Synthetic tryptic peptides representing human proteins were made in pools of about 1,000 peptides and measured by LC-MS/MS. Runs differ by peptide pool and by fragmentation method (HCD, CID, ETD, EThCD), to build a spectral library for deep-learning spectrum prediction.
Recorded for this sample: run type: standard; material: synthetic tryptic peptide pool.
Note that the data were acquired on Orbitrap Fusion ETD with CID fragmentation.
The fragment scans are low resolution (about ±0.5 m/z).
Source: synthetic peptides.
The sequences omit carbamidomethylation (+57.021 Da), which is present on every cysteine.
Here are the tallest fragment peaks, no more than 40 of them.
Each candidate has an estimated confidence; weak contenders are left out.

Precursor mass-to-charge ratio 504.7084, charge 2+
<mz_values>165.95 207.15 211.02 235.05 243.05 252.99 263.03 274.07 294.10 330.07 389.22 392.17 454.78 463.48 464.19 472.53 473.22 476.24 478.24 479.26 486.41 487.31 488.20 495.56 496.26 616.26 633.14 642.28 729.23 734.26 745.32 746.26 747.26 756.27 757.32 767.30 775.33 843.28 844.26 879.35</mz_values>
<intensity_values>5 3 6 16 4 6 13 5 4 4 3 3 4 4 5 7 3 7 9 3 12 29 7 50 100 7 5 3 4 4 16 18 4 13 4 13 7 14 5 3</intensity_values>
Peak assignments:
y1 +M(ox) 165.95
y2 +S 252.99
y5 +HEN 633.14
y6 +L 746.26
b2 +DF 263.03
b5 +LHE 642.28
b6 +N 756.27
b7 +S 843.28
y6-NH3 729.23
a2 or y2-H2O 235.05
p-H2O^2+ 495.56
y6 13C 747.26
b6 13C 757.32
b7 13C 844.26
Candidate sequences:
* DFLHENSM(ox), probability 99%
Mods: oxidation on M8
Precursor mass error: +0.4 ppm
Intensity explained: 37%
Bond coverage: 5 of 7
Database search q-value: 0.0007
Precursor neutral mass: 1007.402 Da
Order not fixed by the main ion series: D1-F2, H4-E5